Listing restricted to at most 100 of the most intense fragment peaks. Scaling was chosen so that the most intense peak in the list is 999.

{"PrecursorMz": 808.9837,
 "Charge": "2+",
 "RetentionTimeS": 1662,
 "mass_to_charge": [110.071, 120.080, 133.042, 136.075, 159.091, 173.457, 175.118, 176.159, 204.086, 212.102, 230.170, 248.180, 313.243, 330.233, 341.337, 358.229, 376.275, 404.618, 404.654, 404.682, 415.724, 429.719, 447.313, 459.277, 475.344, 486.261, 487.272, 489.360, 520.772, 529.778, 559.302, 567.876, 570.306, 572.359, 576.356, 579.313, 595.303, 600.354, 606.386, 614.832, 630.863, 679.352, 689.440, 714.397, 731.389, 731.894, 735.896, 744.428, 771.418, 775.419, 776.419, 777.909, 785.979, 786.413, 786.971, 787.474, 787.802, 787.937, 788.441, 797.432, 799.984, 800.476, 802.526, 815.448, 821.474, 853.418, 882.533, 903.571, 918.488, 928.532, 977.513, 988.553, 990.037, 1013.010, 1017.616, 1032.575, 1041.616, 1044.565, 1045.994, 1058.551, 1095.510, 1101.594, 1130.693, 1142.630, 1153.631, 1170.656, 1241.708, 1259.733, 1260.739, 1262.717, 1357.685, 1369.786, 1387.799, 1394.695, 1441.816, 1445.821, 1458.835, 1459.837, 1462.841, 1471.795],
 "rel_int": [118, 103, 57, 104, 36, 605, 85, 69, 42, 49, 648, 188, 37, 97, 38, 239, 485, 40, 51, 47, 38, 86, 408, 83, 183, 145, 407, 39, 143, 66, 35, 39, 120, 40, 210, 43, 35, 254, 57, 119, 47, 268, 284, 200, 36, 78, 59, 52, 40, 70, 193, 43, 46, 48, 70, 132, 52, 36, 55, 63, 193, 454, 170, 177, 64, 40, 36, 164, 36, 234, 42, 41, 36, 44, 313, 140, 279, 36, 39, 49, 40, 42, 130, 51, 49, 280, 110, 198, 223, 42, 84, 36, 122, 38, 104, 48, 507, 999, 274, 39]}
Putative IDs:
  [+229.1629]-QEINTLLEAK[+229.1629] (confidence 0.99)
Modified residues: a TMT 6/10/11-plex tag on the N-terminus and a TMT 6/10/11-plex tag on K10 | Monoisotopic mass: 1615.9551 Da | Error: -1.4 ppm | Intensity explained: 46% | Backbone bonds with an ion: 9 of 9 | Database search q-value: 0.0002 | Species: Homo sapiens | Residues whose order the peaks leave open: none
Explained peaks: 230.170: whole tag, 330.233: a1, 358.229: b1, 376.275: y1, 447.313: y2, 459.277: a2, 487.272: b2, 572.359: a3, 576.356: y3, 600.354: b3, 689.440: y4, 714.397: b4, 797.432: b5-H2O, 799.984: parent-H2O^2+, 800.476: parent-NH3^2+, 802.526: y5, 815.448: b5, 903.571: y6, 928.532: b6, 1017.616: y7, 1041.616: b7, 1130.693: y8, 1153.631: b8-NH3, 1170.656: b8, 1259.733: y9, 1260.739: y9 M+1

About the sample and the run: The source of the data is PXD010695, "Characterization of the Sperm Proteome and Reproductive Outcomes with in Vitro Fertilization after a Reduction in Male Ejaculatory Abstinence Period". In terms of species, the sample is from Homo sapiens. Conditions of this sample: material: sperm from semen; clinical group: normal. The protein sample was treated with trypsin for digestion. These are HCD spectra acquired on Orbitrap Fusion.